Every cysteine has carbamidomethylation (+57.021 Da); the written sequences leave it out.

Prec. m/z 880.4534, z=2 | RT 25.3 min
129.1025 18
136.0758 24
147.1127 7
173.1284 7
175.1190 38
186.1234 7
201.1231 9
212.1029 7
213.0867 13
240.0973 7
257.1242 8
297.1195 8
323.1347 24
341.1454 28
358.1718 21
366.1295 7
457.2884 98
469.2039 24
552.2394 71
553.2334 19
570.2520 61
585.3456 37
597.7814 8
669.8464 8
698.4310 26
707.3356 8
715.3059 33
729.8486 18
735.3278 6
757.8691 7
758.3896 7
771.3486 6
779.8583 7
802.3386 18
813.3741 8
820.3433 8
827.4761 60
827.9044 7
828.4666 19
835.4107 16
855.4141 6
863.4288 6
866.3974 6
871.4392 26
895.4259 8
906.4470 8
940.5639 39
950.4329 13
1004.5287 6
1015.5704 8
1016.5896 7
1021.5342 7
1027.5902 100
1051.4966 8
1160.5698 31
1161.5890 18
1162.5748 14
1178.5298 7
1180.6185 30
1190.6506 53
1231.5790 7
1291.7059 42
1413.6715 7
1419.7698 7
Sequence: [-17.0265]-QTQQTYSIELQPGKR, confident, 99%
Modifications: cyclisation to pyroglutamate on the N-terminus
Precursor error: +1.2 ppm
Cleavages seen: 11 of 14
Protein's organism: Homo sapiens
Measured neutral mass: 1758.892 Da
Matched peaks:
- y9, 1027.5902
- y4, 457.2884
- b5-H2O, 552.2394
- b5, 570.2520
- y7, 827.4761
- y10, 1190.6506
- y11, 1291.7059
- y8, 940.5639
- y1, 175.1190
- y5, 585.3456
- b6-H2O, 715.3059
- b3, 341.1454
- y6, 698.4310
- parent-H2O++, 871.4392
- b4, 469.2039
- b3-H2O, 323.1347
- immonium Y, 136.0758
- int. TQQ, 358.1718
- b7-H2O, 802.3386
- b2, 213.0867
- int. SI, 201.1231
- int. QQ, 257.1242
- b7, 820.3433
- int. GK, 186.1234
- y12, 1419.7698
- int. SI-CO, 173.1284

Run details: The origin of the sample is Homo sapiens. Conditions of this sample: run type: fraction series; strain: Hep3B; material: cells; health: hepatocellular carcinoma; method: Q Exactive, data-dependent LC-MS/MS; fraction: fraction 3. Acquired with HCD fragmentation.